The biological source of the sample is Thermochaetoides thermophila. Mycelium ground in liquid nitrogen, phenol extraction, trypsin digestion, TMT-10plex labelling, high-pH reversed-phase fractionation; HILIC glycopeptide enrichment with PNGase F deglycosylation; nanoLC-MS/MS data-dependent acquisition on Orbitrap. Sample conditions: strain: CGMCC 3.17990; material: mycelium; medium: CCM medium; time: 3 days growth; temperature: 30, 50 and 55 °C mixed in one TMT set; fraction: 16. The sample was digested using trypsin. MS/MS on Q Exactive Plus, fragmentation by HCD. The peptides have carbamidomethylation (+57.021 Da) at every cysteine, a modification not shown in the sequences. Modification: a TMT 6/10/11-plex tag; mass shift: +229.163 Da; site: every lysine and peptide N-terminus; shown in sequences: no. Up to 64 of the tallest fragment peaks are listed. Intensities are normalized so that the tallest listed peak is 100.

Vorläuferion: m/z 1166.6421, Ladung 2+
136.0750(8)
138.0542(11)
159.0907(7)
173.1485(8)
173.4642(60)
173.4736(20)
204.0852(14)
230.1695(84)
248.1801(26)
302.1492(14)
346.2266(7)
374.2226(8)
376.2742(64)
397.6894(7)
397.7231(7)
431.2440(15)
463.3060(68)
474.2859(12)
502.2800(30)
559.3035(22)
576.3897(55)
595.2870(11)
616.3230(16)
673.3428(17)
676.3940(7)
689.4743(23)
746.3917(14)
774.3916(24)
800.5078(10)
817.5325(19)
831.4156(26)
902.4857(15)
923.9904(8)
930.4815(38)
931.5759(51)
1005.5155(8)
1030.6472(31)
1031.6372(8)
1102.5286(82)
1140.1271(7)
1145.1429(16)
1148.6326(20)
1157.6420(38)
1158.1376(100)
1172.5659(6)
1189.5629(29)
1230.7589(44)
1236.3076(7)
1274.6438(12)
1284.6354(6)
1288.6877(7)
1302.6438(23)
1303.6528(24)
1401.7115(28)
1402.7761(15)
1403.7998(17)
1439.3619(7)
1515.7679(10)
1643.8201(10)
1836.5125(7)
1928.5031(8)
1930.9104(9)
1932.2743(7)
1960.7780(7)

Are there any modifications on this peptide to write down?
The answer is no.

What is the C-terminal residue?
K, lysine.

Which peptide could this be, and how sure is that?
GSGAGGGTGVGDSIVNQLLSK
Est. probability: 0.99

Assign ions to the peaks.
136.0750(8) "?"
138.0542(11) "?"
159.0907(7) "?"
173.1485(8) "?"
173.4642(60) "?"
173.4736(20) "?"
204.0852(14) "?"
230.1695(84) "cleaved tag"
248.1801(26) "?"
302.1492(14) "?"
346.2266(7) "a2"
374.2226(8) "b2"
376.2742(64) "y1"
397.6894(7) "?"
397.7231(7) "?"
431.2440(15) "b3"
463.3060(68) "y2"
474.2859(12) "a4"
502.2800(30) "b4"
559.3035(22) "b5"
576.3897(55) "y3"
595.2870(11) "?"
616.3230(16) "b6"
673.3428(17) "b7"
676.3940(7) "?"
689.4743(23) "y4"
746.3917(14) "?"
774.3916(24) "b8"
800.5078(10) "y5-NH3"
817.5325(19) "y5"
831.4156(26) "b9"
902.4857(15) "a10"
923.9904(8) "?"
930.4815(38) "b10"
931.5759(51) "y6"
1005.5155(8) "?"
1030.6472(31) "y7"
1031.6372(8) "?"
1102.5286(82) "b12"
1140.1271(7) "?"
1145.1429(16) "?"
1148.6326(20) "?"
1157.6420(38) "prec-H2O 2+"
1158.1376(100) "prec-NH3 2+"
1172.5659(6) "?"
1189.5629(29) "b13"
1230.7589(44) "y9"
1236.3076(7) "?"
1274.6438(12) "a14"
1284.6354(6) "b14-H2O"
1288.6877(7) "?"
1302.6438(23) "b14"
1303.6528(24) "b14 isotope"
1401.7115(28) "b15"
1402.7761(15) "?"
1403.7998(17) "?"
1439.3619(7) "?"
1515.7679(10) "b16"
1643.8201(10) "b17"
1836.5125(7) "?"
1928.5031(8) "?"
1930.9104(9) "?"
1932.2743(7) "?"
1960.7780(7) "?"

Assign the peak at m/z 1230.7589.
For m/z 1230.7589, the assignment is y9: the last 9 residues (SIVNQLLSK), charge 1+.

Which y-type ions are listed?
y1, y2, y3, y4, y5, y6, y7 and y9.

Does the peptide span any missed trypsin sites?
Zero.